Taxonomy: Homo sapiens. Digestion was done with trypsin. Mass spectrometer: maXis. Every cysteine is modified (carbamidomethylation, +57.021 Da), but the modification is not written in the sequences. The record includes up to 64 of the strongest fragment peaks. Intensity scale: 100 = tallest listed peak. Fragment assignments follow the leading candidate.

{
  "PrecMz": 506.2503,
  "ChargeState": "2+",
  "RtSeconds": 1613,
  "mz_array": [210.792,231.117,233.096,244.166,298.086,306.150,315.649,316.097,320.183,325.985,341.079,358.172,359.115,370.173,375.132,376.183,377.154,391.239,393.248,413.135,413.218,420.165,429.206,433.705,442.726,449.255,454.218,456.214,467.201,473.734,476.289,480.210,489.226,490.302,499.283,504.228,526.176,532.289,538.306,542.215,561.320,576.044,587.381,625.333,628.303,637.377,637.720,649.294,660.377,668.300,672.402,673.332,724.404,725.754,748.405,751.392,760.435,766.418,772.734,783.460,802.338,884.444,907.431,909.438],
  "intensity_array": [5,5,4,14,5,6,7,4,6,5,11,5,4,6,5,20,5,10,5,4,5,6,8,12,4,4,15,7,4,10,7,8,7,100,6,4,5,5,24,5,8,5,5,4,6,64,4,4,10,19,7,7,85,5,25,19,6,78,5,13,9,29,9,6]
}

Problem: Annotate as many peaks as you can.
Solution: 244.166 = y(2) +PK, 391.239 = y(3) +F, 538.306 = y(4) +F, 637.377 = y(5) +V, 766.418 = y(6) +E, 375.132 = b(3) +NME, 748.405 = y(6)-H2O

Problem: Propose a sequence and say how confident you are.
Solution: NMEVFFPK [99%]

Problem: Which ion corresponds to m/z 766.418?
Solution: Peak at m/z 766.418, assigned y(6): the last 6 residues (EVFFPK), charge 1+.

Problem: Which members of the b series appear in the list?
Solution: b3.

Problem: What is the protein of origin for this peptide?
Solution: Protein Z-dependent protease inhibitor (SERPINA10, Q9UK55), residues 332 to 339.